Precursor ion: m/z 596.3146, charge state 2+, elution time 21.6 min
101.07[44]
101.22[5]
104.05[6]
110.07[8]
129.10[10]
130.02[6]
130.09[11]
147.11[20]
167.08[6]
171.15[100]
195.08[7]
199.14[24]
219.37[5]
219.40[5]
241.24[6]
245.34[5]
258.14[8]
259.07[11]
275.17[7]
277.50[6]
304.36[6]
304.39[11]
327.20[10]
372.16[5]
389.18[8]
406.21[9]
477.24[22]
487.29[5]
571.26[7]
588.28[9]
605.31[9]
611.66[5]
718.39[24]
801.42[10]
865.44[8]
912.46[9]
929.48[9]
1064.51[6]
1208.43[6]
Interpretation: VVQM(ox)LQAMQK (confidence 99%)
Chemical formula: C50H90N14O15S2 | Matched intensity: 69% | Backbone bonds with an ion: 8 of 9 | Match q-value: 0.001
Peak labels: y(1) at 147.11, y(2) at 275.17, y(3) at 406.21, y(4) at 477.24, y(5) at 605.31, y(6) at 718.39, b(2) at 199.14, b(3) at 327.20, y(1)-H2O at 129.10, y(1)-NH3 at 130.09, y(2)-NH3 at 258.14, y(3)-NH3 at 389.18, y(5)-NH3 at 588.28, y(7)-CH4SO at 801.42, a(2) at 171.15, immonium Q at 101.07, immonium M at 104.05

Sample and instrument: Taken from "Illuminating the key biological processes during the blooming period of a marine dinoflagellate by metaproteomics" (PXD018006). The sample derives from Prorocentrum donghaiense. Conditions of this sample: material: cells (field phytoplankton); setting: coastal sea, dinoflagellate bloom area; extract: tryptic peptides, high-pH reversed-phase fraction. The enzyme used for digestion was trypsin. The spectra come from Q Exactive HF, and fragmentation was by HCD.